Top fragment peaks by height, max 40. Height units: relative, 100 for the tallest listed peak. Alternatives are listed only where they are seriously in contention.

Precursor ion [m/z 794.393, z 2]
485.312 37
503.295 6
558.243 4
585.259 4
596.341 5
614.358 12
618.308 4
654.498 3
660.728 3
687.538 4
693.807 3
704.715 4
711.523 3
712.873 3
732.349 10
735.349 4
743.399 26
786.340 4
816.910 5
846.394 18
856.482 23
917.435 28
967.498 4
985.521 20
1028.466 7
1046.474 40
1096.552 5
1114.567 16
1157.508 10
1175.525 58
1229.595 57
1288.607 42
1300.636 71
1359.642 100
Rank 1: STVADEEIEEPVAAK
ID confidence: 99%
Also possible: none
Modifications: none | Bond coverage: 8 of 14 | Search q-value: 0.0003 | Measured neutral mass: 1586.771 Da | Stretches of unproven order: S1-V3, P11-K15
Peak assignments: y5 (485.31), y6 (614.36), y7 (743.40), y8 (856.48), y9 (985.52), y10 (1114.57), y11 (1229.60), y12 (1300.64), y6-H2O (596.34), y10-H2O (1096.55), b6-H2O (585.26)

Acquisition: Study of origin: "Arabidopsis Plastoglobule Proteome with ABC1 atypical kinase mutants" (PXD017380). The sample material stems from Arabidopsis thaliana. Sample details: strain: Col-0; time: 2.5 weeks growth; medium: soil, 16 hour photoperiod. Proteins were proteolysed with trypsin. Instrument used: Q Exactive.